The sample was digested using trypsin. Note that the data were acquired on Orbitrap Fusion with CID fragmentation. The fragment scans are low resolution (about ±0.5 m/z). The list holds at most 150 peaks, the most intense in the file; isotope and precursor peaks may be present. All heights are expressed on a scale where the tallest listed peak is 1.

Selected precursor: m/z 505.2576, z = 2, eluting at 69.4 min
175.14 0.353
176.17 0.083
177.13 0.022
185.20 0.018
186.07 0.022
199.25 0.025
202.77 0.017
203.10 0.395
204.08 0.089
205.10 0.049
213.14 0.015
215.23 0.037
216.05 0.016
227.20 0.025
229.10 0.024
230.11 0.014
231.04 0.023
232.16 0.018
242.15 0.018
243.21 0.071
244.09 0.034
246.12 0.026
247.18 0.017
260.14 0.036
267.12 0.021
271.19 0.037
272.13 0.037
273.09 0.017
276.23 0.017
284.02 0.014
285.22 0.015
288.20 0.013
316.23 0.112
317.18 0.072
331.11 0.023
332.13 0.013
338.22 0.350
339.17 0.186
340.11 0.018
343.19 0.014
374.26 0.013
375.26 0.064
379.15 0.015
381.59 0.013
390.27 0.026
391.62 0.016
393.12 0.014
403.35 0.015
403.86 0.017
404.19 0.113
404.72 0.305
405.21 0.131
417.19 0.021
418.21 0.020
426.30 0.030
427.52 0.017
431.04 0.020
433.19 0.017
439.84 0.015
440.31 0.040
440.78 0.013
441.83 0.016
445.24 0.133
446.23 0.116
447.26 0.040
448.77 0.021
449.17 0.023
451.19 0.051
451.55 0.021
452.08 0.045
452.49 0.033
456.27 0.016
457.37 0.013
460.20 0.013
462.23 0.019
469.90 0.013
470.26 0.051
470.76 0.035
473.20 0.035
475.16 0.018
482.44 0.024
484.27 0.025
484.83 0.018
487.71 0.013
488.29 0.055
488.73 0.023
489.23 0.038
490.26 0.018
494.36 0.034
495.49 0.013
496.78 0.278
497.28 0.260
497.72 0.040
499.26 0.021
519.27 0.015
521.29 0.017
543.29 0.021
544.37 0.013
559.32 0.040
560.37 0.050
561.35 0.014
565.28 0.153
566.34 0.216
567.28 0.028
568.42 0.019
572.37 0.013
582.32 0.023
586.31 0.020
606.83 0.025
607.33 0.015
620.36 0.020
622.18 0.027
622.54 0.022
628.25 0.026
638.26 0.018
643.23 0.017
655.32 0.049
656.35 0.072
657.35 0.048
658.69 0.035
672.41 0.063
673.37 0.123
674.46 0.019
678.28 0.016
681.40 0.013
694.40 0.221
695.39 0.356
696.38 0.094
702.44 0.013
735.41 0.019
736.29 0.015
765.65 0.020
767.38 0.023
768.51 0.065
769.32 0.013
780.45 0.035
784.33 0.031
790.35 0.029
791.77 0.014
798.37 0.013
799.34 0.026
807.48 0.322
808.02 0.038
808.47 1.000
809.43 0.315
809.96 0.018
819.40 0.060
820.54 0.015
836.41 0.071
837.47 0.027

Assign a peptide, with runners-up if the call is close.
AMLENLYR (near certain, 99%)

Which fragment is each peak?
175.14	y1 or a2
203.10	b2
316.23	b3
338.22	y2
404.72	y6++
445.24	b4
559.32	b5
565.28	y4
655.32	b6-NH3
672.41	b6
694.40	y5
807.48	y6

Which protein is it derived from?
Rubredoxin-like domain-containing protein (AB1Y20_018277, A0AB34JP58), residues 254 to 261.

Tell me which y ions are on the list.
y2, y4, y5 and y6.